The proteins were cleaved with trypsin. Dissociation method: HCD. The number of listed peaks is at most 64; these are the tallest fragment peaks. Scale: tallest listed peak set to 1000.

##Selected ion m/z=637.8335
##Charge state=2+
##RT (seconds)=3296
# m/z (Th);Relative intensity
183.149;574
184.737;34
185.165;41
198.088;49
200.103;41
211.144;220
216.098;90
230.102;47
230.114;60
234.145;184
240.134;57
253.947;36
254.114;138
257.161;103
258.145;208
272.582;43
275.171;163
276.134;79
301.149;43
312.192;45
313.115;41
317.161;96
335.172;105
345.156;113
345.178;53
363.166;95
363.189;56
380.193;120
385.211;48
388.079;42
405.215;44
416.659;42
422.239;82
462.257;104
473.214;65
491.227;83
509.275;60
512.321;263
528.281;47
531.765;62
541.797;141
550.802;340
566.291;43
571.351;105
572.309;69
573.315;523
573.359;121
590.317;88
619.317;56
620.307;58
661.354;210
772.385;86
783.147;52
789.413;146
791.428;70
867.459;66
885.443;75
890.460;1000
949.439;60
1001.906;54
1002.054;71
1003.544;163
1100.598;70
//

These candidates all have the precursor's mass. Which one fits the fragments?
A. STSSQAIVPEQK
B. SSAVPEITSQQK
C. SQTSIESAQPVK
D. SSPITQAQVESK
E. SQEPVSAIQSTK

D

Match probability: 99%
Interpreted peaks: y2 (234.145) | y3 (363.189) | y4 (462.257) | y5 (590.317) | y6 (661.354) | y7 (789.413) | y8 (890.460) | y9 (1003.544) | y10 (1100.598) | y10(2+) (550.802) | b4 (385.211) | y3-H2O (345.178) | y5-H2O (572.309) | y7-NH3 (772.385) | y10-H2O(2+) (541.797) | b3-H2O (254.114) | internal TQA (301.149) | internal PIT (312.192)